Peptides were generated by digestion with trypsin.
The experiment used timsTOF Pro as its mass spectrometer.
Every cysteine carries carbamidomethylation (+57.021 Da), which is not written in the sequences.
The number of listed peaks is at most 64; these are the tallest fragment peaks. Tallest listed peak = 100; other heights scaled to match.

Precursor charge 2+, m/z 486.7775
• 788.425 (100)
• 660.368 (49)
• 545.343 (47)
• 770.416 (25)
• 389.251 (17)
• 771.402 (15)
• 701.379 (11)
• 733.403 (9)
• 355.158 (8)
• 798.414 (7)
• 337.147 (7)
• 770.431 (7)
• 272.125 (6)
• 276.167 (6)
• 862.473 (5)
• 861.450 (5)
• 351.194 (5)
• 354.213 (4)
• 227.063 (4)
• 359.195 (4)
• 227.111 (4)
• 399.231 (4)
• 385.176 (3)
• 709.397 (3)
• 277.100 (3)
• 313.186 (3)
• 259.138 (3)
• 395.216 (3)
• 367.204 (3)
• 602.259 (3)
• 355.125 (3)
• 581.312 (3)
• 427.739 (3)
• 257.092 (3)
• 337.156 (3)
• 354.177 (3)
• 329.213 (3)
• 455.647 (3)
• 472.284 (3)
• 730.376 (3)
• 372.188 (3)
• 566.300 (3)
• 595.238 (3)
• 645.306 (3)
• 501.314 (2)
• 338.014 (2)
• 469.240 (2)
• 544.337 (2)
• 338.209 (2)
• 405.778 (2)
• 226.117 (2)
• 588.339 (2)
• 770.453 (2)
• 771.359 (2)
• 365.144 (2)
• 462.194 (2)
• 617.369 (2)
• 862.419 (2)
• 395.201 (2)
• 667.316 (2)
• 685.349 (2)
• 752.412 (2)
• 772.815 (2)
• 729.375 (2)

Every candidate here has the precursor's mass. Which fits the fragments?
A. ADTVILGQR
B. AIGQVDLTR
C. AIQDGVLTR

C, sequence AIQDGVLTR. Matched b and y ion counts: 0 for A, 3 for B and 6 for C.

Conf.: 0.99
Annotation:
y7 788.425
y6 660.368
y5 545.343
y7-H2O 770.416
y3 389.251
y7-NH3 771.402
int. DGV 272.125
y2 276.167
b3 313.186
y2-NH3 259.138